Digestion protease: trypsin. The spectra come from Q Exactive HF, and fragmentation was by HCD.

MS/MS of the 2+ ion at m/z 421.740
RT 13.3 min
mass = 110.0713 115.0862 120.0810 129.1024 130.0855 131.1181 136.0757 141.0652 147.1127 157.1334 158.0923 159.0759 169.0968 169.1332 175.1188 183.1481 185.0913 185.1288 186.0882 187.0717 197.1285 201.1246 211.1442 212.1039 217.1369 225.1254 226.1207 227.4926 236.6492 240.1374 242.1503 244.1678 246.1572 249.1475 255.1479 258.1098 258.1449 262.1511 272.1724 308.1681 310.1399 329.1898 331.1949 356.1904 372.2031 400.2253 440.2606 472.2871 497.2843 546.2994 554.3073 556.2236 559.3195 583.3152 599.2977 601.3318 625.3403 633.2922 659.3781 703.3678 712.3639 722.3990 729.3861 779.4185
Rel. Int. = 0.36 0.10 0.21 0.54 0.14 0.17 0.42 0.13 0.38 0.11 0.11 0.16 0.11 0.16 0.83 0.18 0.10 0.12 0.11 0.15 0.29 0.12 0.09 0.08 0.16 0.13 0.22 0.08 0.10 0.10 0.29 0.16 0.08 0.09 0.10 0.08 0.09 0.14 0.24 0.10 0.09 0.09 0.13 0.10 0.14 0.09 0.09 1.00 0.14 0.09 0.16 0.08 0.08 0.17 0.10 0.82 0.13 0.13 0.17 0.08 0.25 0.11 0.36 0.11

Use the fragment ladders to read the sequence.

Precursor record: m/z 421.740 | charge 2+ | neutral mass 841.465 Da.

y ladder, starting at 19.018 for water plus a proton, read from the C-terminus:
y1 175.1188: +156.1010 = R
y2 262.1511: +87.0323 = S
y4 472.2871: +210.1360 = a gap consistent with L/I + P
y5 601.3318: +129.0447 = E
y6 729.3861: +128.0543 = Q
Going from the last y ion to the whole peptide (MH+): 113.09 = L/I

From these steps alone: LQE<210.1360>SR. L is written for L/I.

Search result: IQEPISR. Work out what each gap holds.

PI weighs 210.137, for the gap of 210.1360.
Calculated mass 841.466 Da; observed 841.465 Da.

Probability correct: 90%
Could also be: LQEPLSR [10%]
Assigned peaks for the first candidate:
m/z 158.0923: y1-NH3
m/z 175.1188: y1
m/z 225.1254: b2-NH3
m/z 236.6492: y4²⁺
m/z 242.1503: b2
m/z 262.1511: y2
m/z 356.1904: y6-H2O²⁺
m/z 472.2871: y4
m/z 583.3152: y5-H2O
m/z 601.3318: y5
m/z 712.3639: y6-NH3
m/z 729.3861: y6